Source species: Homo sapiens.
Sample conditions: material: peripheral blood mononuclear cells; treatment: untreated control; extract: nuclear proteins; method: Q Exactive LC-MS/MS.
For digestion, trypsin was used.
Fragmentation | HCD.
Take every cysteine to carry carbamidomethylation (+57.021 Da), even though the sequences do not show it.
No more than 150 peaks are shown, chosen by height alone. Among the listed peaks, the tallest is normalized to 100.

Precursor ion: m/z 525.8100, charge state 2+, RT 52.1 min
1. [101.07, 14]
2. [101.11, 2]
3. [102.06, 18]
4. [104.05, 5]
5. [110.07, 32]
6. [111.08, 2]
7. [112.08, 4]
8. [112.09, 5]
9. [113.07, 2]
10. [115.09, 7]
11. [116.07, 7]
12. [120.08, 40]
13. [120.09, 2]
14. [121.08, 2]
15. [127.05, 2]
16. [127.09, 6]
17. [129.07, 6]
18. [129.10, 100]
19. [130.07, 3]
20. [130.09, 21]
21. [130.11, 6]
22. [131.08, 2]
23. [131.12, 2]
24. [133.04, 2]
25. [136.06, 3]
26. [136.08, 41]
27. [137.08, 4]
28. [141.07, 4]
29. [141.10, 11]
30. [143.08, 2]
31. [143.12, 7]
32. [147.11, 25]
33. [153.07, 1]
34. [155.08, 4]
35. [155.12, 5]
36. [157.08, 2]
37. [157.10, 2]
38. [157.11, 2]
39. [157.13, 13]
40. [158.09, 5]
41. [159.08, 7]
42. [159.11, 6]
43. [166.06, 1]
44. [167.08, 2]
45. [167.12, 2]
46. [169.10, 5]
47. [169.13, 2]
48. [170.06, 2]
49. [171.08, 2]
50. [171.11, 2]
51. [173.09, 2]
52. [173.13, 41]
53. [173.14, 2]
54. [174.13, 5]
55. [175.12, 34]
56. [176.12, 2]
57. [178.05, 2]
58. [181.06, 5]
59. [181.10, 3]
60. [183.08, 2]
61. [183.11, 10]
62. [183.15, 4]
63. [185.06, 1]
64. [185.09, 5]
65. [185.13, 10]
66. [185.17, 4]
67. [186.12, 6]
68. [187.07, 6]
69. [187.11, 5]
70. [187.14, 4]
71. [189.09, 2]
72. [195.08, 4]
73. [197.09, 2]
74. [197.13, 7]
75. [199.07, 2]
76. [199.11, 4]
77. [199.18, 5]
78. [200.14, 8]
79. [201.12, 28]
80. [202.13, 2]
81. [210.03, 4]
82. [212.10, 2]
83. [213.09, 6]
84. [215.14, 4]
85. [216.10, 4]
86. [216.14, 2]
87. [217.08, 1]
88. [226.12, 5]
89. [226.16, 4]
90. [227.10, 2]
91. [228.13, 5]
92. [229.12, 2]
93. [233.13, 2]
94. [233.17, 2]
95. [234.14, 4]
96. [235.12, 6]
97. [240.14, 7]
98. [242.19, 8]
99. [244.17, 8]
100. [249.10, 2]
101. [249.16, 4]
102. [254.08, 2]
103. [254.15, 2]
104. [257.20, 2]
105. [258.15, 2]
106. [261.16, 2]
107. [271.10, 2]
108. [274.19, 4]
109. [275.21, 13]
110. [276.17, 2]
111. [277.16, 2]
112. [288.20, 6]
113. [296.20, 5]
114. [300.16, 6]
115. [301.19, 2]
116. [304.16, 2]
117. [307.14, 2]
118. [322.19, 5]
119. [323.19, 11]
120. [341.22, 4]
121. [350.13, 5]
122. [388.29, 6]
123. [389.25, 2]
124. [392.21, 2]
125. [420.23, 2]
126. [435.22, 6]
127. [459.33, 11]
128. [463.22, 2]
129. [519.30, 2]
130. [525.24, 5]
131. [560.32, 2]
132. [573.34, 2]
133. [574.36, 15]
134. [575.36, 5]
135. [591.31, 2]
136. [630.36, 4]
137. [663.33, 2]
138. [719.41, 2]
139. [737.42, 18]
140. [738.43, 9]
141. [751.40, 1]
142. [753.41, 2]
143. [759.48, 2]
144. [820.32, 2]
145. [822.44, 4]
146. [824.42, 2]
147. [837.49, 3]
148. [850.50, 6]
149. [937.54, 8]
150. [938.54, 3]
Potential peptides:
* LSIYN[Deamidated]ALKK - 0.90
Molecular formula: C49H83N11O14
Explained intensity: 42%
Cleavages seen: 8 of 8
From protein: Plectin (PLEC, Q15149)
Neutral mass: 1049.605 Da
Order not shown by the fragments: none
Fragment ions: 147.11 (y1+), 275.21 (y2+), 388.29 (y3+), 459.33 (y4+), 574.36 (y5+), 737.42 (y6+), 850.50 (y7+), 937.54 (y8+), 201.12 (b2+), 663.33 (b6+), 129.10 (y1-H2O+), 130.09 (y1-NH3+), 257.20 (y2-H2O+), 183.11 (b2-H2O+), 296.20 (b3-H2O+), 173.13 (a2+), 300.16 (internal-N[Deamidated]AL), 350.13 (internal-YN[Deamidated]A), 463.22 (internal-IYN[Deamidated]A), 101.11 (immonium K), 136.08 (immonium Y), 130.11 (y1-H2O+ isotope), 137.08 (immonium Y isotope), 174.13 (a2+ isotope), 202.13 (b2+ isotope), 575.36 (y5+ isotope), 738.43 (y6+ isotope), 938.54 (y8+ isotope)